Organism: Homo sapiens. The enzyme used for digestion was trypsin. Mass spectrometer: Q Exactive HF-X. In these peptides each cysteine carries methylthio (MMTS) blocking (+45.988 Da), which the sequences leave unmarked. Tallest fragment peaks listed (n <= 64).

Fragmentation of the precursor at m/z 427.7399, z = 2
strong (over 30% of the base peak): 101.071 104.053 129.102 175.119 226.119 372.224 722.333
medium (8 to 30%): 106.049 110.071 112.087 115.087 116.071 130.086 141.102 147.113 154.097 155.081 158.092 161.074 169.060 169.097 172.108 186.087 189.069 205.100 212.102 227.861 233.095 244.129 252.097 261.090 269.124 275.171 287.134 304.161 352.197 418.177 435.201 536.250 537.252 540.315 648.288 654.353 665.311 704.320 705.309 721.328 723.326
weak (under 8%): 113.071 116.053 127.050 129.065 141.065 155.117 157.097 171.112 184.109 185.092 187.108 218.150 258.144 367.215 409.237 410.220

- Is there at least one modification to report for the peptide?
  Negative.

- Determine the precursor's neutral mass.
  It is 853.465 Da, since (m/z − 1.00728) × 2 gives that value.

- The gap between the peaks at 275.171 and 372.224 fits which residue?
  The peaks are 97.053 apart, matching proline (P) with residue mass 97.053.

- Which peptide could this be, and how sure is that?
  GSVAPAPGAK
Confidence in the match: 0.99
Other possibilities: none in contention

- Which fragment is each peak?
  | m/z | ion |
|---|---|
| 372.224 | y4 |
| 226.119 | b3-H2O |
| 129.102 | y1-H2O |
| 147.113 | y1 |
| 130.086 | y1-NH3 |
| 275.171 | y3 |
| 244.129 | b3 |
| 540.315 | y6 |
| 258.144 | y3-NH3 |
| 218.150 | y2 |
| 127.050 | b2-H2O |

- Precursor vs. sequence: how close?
  -0.6 ppm, based on a calculated m/z of 427.7402.

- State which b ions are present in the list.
  b3.